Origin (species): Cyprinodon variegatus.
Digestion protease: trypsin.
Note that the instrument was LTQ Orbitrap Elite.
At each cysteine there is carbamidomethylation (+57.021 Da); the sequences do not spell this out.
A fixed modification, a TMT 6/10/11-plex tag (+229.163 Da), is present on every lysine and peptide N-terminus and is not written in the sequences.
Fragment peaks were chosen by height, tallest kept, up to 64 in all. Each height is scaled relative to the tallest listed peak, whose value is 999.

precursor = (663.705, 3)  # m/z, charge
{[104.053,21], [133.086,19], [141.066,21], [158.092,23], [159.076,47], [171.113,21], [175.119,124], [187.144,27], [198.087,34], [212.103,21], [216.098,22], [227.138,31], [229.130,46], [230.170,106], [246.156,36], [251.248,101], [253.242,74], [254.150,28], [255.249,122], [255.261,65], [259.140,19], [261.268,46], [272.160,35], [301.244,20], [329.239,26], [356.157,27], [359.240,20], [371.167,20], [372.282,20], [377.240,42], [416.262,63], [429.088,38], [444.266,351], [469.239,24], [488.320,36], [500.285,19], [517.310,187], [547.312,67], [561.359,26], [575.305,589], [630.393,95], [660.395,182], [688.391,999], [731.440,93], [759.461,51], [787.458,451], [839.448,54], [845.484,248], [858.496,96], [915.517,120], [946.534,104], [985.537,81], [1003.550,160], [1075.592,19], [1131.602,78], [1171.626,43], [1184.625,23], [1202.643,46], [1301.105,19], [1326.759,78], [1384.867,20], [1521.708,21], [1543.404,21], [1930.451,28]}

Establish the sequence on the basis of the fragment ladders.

Precursor neutral mass is 1988.093 Da (m/z 663.705, charge state 3+).

y series, read from the C-terminus, starting from water plus a proton (19.018):
y1 175.119: +156.101 = R
y2 246.156: +71.037 = A
y3 359.240: +113.084 = L/I
y4 416.262: +57.022 = G
y5 517.310: +101.048 = T
y6 630.393: +113.083 = L/I
y7 731.440: +101.047 = T
y(n) 845.484: +114.044 = a mass that would fit N, or G + G
y(n) 946.534: +101.050 = T
y(n) 1003.550: +57.016 = G
y(n) 1131.602: +128.052 = a gap that may be Q, or A + G (this step gives no order)
y(n) 1202.643: +71.041 = A
Subtract the last y ion from the whole peptide (MH+): 786.46 = residues not identified by this step

b fragments, read from the N-terminus, starting with one proton (1.007):
b1 329.239: +328.232 = V with the terminal +229.16
b2 444.266: +115.027 = D
b3 575.305: +131.039 = M
b4 688.391: +113.086 = L/I
b5 787.458: +99.067 = V
b6 858.496: +71.038 = A
b7 915.517: +57.021 = G

Joining the ladders at b 915.517 and y 1003.550: 71.04 = A

Combined: VDMLVAGAGT{114.044}TLTGLAR. These steps give only the mass of each gap. L = Leu or Ile.

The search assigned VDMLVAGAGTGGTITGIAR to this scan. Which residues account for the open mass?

- GG: calculated 114.043, observed 114.044
Total: 1988.093 Da calculated, 1988.093 Da from the precursor.

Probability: 99%
Peak annotations: imm. M (104.05), int. GT-H2O (141.07), y1-NH3+ (158.09), int. GT (159.08), int. VA (171.11), y1+ (175.12), int. GTG-H2O (198.09), int. GTG (216.10), y2-NH3+ (229.13), intact tag (230.17), y2+ (246.16), int. GTI-H2O (254.15), int. GTI (272.16), a1+ (301.24), b1+ (329.24), y3+ (359.24), y4+ (416.26), b2+ (444.27), y5-NH3+ (500.29), y5+ (517.31), a3+ (547.31), b3+ (575.31), y6+ (630.39), a4+ (660.40), b4+ (688.39), y7+ (731.44), a5+ (759.46), b5+ (787.46), y9+ (845.48), b6+ (858.50), b7+ (915.52), y10+ (946.53), y11-H2O+ (985.54), y11+ (1003.55), y13+ (1131.60), y14+ (1202.64)